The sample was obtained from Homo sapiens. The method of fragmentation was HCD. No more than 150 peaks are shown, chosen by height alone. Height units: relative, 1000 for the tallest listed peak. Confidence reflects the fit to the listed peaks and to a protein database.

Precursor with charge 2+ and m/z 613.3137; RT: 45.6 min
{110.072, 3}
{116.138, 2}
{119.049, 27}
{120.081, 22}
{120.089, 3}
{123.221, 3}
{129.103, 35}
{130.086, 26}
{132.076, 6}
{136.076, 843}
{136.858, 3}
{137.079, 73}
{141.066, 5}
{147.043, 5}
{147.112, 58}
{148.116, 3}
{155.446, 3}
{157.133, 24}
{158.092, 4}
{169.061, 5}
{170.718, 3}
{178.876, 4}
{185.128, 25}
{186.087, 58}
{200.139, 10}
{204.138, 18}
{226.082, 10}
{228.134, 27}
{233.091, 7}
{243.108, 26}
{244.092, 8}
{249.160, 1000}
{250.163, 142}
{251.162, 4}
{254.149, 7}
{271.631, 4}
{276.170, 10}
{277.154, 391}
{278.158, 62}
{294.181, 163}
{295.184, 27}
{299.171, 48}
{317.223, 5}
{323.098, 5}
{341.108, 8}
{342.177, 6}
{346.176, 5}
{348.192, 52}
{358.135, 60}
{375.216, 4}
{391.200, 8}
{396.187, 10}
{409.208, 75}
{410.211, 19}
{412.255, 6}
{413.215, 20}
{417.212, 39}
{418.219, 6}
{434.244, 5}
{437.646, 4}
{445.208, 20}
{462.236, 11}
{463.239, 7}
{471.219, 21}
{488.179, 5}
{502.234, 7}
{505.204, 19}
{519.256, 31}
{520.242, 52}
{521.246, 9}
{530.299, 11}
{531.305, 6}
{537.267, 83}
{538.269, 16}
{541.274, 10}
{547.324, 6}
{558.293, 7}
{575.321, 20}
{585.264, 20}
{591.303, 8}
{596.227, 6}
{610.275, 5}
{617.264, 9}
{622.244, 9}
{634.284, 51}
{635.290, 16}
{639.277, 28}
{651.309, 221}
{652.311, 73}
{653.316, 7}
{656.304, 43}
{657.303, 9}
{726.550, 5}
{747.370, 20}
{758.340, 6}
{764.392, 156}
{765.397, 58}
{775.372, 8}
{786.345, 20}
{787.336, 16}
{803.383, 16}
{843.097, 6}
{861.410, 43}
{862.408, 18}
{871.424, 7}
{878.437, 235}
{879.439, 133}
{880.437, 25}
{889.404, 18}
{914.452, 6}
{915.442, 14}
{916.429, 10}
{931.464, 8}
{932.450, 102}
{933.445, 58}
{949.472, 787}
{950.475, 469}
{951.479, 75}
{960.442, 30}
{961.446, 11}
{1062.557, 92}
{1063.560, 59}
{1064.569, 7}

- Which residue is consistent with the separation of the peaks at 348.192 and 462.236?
  For a gap of 114.044, the match is asparagine (N), with residue mass 114.043.

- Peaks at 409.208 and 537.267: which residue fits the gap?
  The gap amounts to 128.059; the matching residue is glutamine (Q) at residue mass 128.059.

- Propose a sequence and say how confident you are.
  YLANLNQDFK
Probability: 0.99

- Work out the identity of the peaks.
  249.160 a2, 136.076 Imm-Y, 949.472 y8, 950.475 y8 13C, 277.154 b2, 878.437 y7, 651.309 y5, 294.181 y2, 764.392 y6, 250.163 a2 13C, 879.439 y7 13C, 932.450 b8, 1062.557 y9, 537.267 y4, 951.479 y8 13C2, 409.208 y3, 137.079 Imm-Y 13C, 652.311 y5 13C, 278.158 b2 13C, 358.135 int. NQD, 1063.560 y9 13C, 186.087 int. AN, 765.397 y6 13C, 147.112 y1, 933.445 b8 13C, 520.242 y4-NH3, 348.192 b3, 634.284 y5-NH3, 299.171 int. LAN, 861.410 y7-NH3, 129.103 y1-H2O, 519.256 y4-H2O, 228.134 int. NL, 295.184 y2 13C, 130.086 y1-NH3, 243.108 int. NQ, 185.128 int. LA, 880.437 y7 13C2, 157.133 int. LA-CO, 120.081 Imm-F, 471.219 int. LNQD, 445.208 b4-NH3, 575.321 b5, 747.370 y6-NH3, 413.215 int. ANLN, 505.204 int. NQDF, 410.211 y3 13C, 862.408 y7-NH3 13C, 538.269 y4 13C, 635.290 y5-NH3 13C, 462.236 b4, 200.139 int. NL-CO, 276.170 y2-H2O, 521.246 y4-NH3 13C, 931.464 y8-H2O, 244.092 int. QD, 391.200 y3-H2O, 1064.569 y9 13C2, 653.316 y5 13C2, 463.239 b4 13C, 558.293 b5-NH3, 412.255 int. LANL, 342.177 int. NLN, 547.324 a5, 158.092 int. AN-CO, 148.116 y1 13C

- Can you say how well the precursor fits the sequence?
  Compared with the calculated m/z (613.3142), the error amounts to -0.8 ppm.